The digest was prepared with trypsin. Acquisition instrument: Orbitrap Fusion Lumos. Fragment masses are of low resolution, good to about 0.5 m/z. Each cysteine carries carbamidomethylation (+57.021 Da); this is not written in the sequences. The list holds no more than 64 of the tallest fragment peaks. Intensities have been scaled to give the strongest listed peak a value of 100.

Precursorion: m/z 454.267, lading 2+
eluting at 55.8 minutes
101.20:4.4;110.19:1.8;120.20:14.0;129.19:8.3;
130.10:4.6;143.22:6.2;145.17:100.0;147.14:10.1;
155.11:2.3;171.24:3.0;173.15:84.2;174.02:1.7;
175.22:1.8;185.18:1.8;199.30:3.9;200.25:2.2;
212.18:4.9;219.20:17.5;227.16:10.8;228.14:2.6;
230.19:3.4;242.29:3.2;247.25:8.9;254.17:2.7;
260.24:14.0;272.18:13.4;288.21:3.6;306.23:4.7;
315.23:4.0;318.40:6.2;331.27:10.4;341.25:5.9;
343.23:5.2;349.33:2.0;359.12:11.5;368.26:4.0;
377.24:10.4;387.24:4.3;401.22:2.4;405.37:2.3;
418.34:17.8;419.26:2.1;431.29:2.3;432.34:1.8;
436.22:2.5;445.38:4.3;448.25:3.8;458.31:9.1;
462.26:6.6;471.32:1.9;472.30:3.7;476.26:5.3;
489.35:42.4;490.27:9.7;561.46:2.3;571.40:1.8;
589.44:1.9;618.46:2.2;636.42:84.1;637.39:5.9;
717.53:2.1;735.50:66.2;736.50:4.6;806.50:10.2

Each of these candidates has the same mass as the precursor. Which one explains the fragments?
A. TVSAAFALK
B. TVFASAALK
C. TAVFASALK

TAVFASALK, listed as C. Per candidate, the matched b and y ions number 6 for A, 6 for B and 12 for C.

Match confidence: almost certain, 99%
Peak labels: {"immonium F": 120.20, "y1-18": 129.19, "a2": 145.17, "y1": 147.14, "b2-18": 155.11, "b2": 173.15, "y2-18": 242.29, "b3-18": 254.17, "y2": 260.24, "b3": 272.18, "y3": 331.27, "y7^2+": 368.26, "y4": 418.34, "b4": 419.26, "precursor-18^2+": 445.38, "y5-18": 471.32, "y5": 489.35, "y6-18": 618.46, "y6": 636.42, "y6 isotope": 637.39, "y7-18": 717.53, "y7": 735.50, "y7 isotope": 736.50, "y8": 806.50}